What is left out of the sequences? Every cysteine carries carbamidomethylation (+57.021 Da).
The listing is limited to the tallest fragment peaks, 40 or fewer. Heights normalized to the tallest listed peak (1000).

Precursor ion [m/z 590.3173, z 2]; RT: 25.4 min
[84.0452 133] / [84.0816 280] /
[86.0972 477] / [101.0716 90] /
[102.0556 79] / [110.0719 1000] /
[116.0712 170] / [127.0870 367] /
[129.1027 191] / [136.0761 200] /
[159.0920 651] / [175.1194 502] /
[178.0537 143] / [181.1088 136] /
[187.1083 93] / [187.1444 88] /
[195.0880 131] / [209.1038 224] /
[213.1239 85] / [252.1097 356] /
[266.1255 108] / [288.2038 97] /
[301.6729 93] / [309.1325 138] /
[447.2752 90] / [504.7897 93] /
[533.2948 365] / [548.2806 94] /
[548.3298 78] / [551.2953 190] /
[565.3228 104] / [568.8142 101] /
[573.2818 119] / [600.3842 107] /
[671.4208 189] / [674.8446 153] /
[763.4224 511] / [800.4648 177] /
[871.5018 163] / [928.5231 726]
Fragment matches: 175.1194 y1 +R, 600.3842 y6, 671.4208 y7 +A, 800.4648 y8 +E, 871.5018 y9 +A, 928.5231 y10 +G, 533.2948 y11++ +H, 252.1097 b2 +[Carbamyl]-AH, 309.1325 b3 +G, 195.0880 int(HG), 266.1255 int(HGA), 84.0452 imm E-H2O, 86.0972 imm L/I, 102.0556 imm E, 110.0719 imm H
First choice: [Carbamyl]-AHGAEAGLLAAR
Match confidence: 80%
Neutral mass: 1178.620 Da

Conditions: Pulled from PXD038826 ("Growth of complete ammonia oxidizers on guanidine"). The sample analysed here came from Candidatus Nitrospira inopinata. Proteolysis: trypsin. Acquisition details: instrument Q Exactive HF, fragmentation HCD.